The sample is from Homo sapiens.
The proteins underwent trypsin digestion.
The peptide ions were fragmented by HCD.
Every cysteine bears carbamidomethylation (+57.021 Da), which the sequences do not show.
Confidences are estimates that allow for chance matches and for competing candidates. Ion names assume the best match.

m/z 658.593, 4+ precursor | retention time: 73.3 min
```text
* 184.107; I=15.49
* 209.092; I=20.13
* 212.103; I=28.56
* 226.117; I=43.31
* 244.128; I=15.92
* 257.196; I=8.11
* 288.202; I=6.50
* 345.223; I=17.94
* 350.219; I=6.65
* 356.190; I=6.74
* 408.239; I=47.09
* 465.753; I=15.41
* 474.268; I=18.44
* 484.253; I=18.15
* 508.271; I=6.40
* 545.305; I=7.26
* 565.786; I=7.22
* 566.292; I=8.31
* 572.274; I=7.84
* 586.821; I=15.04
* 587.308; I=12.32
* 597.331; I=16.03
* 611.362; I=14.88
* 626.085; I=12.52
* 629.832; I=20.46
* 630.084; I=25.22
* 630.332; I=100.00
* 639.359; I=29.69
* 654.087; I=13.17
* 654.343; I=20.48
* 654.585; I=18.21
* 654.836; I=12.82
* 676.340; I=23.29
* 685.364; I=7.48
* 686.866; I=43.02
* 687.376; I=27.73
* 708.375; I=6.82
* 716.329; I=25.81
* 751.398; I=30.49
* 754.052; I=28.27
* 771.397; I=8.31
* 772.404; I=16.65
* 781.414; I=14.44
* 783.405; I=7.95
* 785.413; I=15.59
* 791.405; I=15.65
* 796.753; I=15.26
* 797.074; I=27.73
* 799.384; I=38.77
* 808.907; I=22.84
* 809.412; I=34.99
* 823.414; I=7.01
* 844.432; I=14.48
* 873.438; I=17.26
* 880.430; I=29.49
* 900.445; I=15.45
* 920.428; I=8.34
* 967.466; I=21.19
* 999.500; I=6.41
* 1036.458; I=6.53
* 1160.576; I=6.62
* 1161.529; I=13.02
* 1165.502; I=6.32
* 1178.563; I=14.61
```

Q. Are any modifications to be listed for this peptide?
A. None.

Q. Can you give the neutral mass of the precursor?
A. A neutral mass of 2630.343 Da follows from (m/z − 1.00728) × 4.

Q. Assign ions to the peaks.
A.
408.239,y6++
465.753,y7++ +D
586.821,y9++ +LE
630.332,y10++ +S
686.866,y11++ +I
751.398,y12++ +E
808.907,y13++ +D
873.438,y14++ +E
754.052,y18+++
796.753,y19+++ +K
629.832,y20++++ +K
244.128,b2 +DK
508.271,b8++
565.786,b9++ +D
572.274,y4-NH3
685.364,y5-NH3
226.117,b2-H2O
611.362,b5-H2O
900.445,b15-NH3++
654.087,prec-H2O++++
654.343,prec-NH3++++
257.196,internal KK
566.292,b9++ iso1
630.084,y20++++ iso1
809.412,y13++ iso1

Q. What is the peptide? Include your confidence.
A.
#1 DKKKEEKEDEISLEDLIERER, probability 0.99